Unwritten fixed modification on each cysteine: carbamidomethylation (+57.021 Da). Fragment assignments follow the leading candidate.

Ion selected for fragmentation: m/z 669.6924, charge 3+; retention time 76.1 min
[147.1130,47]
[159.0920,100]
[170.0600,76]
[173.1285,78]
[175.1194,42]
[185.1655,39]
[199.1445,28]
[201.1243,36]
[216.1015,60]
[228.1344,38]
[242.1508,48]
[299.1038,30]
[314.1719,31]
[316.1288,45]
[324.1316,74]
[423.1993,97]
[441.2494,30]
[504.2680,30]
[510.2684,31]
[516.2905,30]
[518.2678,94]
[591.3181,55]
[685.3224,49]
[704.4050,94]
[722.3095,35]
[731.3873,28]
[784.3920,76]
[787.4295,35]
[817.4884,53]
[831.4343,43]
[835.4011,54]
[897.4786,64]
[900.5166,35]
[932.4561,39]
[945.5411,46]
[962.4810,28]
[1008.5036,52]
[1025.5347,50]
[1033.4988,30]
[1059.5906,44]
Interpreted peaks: 147.1130 [y1]; 591.3181 [y5]; 704.4050 [y6]; 817.4884 [y7]; 945.5411 [y9]; 1059.5906 [y10]; 324.1316 [b3]; 423.1993 [b4]; 722.3095 [b7]; 835.4011 [b8]; 242.1508 [internal GAI]; 314.1719 [internal LAE]
Best match: GEHVPDSILNGAILAEMLK
Assignment confidence: 0.99
Modifications: none; Precursor mass error: +2.3 ppm; Explained intensity: 34%; Order not shown by the fragments: G1-H3, P5-S7, G11-A12, A15-L18

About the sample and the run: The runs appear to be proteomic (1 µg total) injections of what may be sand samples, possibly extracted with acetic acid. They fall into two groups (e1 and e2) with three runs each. Protease for the digest: trypsin. Precursor fragmentation: HCD.